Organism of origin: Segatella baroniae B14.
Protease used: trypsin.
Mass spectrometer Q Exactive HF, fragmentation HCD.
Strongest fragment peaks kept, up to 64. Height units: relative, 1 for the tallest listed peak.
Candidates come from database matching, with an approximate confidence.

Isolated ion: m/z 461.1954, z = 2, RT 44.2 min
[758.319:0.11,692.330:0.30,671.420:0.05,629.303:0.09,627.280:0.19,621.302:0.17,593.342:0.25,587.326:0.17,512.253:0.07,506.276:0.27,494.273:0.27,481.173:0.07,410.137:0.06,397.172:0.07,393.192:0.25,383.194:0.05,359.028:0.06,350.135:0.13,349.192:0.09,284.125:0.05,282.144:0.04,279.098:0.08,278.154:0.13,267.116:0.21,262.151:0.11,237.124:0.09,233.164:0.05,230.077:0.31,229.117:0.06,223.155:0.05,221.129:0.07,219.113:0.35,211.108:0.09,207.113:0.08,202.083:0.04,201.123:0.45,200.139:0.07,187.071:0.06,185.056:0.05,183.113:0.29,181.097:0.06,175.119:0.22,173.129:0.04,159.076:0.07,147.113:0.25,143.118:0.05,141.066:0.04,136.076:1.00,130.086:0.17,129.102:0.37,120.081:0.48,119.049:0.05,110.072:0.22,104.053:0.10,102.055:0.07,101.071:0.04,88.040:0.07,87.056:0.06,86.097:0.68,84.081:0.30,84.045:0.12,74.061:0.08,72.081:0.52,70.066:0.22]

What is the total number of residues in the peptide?
7 residues.

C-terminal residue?
K = lysine.

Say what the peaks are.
{"147.11": "y1 +K", "278.15": "y2 +M", "349.19": "y3 +A", "512.25": "y4 +Y", "627.28": "y5 +D", "758.32": "y6 +M", "410.14": "b3 +YMD", "129.10": "y1-H2O", "130.09": "y1-NH3", "267.12": "a2", "350.14": "int(DYA)", "481.17": "int(MDYA)", "84.08": "imm K-NH3", "88.04": "imm D", "104.05": "imm M", "136.08": "imm Y"}

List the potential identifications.
YMDYAMK
Estimated confidence: almost certain, 99%

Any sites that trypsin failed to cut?
None.

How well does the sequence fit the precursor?
Calculated m/z: 461.1959; error: -1.0 ppm.

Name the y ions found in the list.
y1, y2, y3, y4, y5 and y6.